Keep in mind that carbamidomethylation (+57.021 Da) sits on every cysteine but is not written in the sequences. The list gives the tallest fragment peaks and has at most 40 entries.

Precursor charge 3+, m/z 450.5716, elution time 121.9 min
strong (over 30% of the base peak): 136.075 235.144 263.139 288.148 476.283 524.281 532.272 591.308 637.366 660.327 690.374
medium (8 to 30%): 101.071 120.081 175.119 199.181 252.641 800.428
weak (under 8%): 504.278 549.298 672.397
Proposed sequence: RMPFQVDSTLR (prob. 99%)
Elemental formula: C58H96N18O17S
Mass error: +0.6 ppm
Share of listed intensity explained: 46%
Backbone bonds with an ion: 6 of 10
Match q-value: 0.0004
Taxon: Pseudomonas putida
Observed mass: 1348.693 Da
Fragment ions:
| m/z | ion |
|---|---|
| 101.071 | imm(Q) |
| 120.081 | imm(F) |
| 175.119 | y1 |
| 288.148 | b2 |
| 476.283 | y4 |
| 504.278 | a4 |
| 532.272 | b4 |
| 591.308 | y5 |
| 660.327 | b5 |
| 690.374 | y6 |
| 800.428 | y7-H2O |

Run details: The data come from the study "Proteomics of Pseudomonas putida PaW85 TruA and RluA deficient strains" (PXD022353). Sample: Pseudomonas putida KT2440. Sample details: strain: PaW85 (KT2440 isogenic); material: whole cells; genotype: truA deletion; medium: M9 glucose + casamino acids; time: mid-log phase. The digest was prepared with trypsin. Data acquired on LTQ Orbitrap XL.